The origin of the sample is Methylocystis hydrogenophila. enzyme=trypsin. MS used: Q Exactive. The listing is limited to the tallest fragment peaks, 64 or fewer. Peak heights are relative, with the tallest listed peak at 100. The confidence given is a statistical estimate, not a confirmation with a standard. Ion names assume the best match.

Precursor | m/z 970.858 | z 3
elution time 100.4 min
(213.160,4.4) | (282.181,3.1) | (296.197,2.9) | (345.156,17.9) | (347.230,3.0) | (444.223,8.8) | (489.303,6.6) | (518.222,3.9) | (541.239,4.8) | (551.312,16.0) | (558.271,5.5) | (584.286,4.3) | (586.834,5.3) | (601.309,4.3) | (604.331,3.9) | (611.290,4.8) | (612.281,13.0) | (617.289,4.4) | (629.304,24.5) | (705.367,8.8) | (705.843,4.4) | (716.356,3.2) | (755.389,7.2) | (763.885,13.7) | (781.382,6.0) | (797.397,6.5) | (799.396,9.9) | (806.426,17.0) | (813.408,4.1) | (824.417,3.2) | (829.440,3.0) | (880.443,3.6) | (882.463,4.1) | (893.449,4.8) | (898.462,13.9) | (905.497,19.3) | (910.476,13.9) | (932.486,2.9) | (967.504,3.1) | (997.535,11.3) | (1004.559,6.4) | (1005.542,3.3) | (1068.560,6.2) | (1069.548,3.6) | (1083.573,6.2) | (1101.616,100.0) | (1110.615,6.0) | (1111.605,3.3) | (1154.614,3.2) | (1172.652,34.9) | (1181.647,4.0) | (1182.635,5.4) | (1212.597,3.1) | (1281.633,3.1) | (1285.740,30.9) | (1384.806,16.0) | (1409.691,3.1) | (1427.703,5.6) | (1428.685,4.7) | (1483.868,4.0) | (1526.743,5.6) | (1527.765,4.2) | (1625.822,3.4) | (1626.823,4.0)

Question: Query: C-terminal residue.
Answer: Lysine (K).

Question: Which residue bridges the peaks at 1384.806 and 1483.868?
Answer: A residue mass of 99.068, that of valine (V), matches the observed gap of 99.062.

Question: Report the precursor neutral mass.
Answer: The calculation (m/z − 1.00728) × 3 returns 2909.552 Da.

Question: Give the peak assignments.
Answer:
- y3, 347.230
- y5, 489.303
- y6, 604.331
- y7, 705.367
- y8, 806.426
- y9, 905.497
- y10, 1004.559
- y11, 1101.616
- y11^2, 551.312
- y12, 1172.652
- y12^2, 586.834
- y14, 1384.806
- y15, 1483.868
- b3, 345.156
- b4, 444.223
- b5, 558.271
- b6, 629.304
- b8, 797.397
- b9, 910.476
- b10, 967.504
- b11, 1068.560
- b13, 1212.597
- b15, 1427.703
- b16, 1526.743
- b5-17, 541.239
- b6-18, 611.290
- b6-17, 612.281
- b9-17, 893.449
- b14-18, 1281.633
- b15-18, 1409.691
- a6, 601.309
- int(VI), 213.160
- int(PAL), 282.181
- int(PVV), 296.197

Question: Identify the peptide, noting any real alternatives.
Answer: TGWVNAPALGTSGSQVIVAPVVTTDAASLK
Est. probability: 90%
Alternative assignments: TGWVNAPALGTSGSQVVIAPVVTTDAASLK, probability 5%
These differ by one swap of neighbours.